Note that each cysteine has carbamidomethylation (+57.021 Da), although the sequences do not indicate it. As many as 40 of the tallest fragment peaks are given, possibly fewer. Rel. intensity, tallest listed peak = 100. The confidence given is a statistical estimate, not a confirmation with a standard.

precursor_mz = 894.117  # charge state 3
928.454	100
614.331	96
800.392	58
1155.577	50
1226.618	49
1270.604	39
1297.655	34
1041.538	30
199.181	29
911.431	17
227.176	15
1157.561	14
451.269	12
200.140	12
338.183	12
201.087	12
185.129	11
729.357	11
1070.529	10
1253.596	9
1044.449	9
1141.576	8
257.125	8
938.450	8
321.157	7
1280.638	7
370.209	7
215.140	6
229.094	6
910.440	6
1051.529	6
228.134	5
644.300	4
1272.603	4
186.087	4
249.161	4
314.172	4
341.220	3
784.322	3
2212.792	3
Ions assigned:
y2+ 338.18
y3+ 451.27
y4+ 614.33
y5+ 729.36
y6+ 800.39
y7+ 928.45
y8+ 1041.54
y9+ 1155.58
y10+ 1226.62
y11+ 1297.66
b2+ 227.18
b3+ 341.22
b9+ 1070.53
b10+ 1141.58
b11+ 1270.60
y2-NH3+ 321.16
y7-H2O+ 910.44
y7-NH3+ 911.43
y11-NH3+ 1280.64
a2+ 199.18
internal IA 185.13
internal AN 186.09
internal LN-CO 200.14
internal EA 201.09
internal LN 228.13
internal NN 229.09
internal AAN 257.13
internal AEI 314.17
internal IAAN 370.21
Best match: LLNNGDKWEAEIAANIQADYLYR
Estimated probability: 99%
Runners-up: none found
Modified residues: none | Elemental formula: C120H182N32O38 | Matched intensity: 90% | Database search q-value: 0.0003 | Protein match: NADH dehydrogenase [ubiquinone] iron-sulfur protein 8, mitochondrial (Ndufs8, Q8K3J1) | Residues: 190-212 | Species: Mus musculus | Stretches of unproven order: N4-E9, Y22-R23

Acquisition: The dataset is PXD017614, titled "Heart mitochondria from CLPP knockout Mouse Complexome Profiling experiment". Species: Mus musculus. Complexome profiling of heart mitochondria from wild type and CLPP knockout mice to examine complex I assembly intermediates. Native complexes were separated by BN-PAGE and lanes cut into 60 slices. Digitonin-solubilized mitochondria, BN-PAGE, 60 gel slices per lane, in-gel trypsin digestion, nanoLC-MS/MS on Q Exactive, positive mode, data-dependent top 20. The sample: material: heart mitochondria; extract: digitonin, BN-PAGE gel slices. The proteins had been digested by trypsin. The peptides were measured on Q Exactive. Note that fragments of known charge are reported as if singly charged.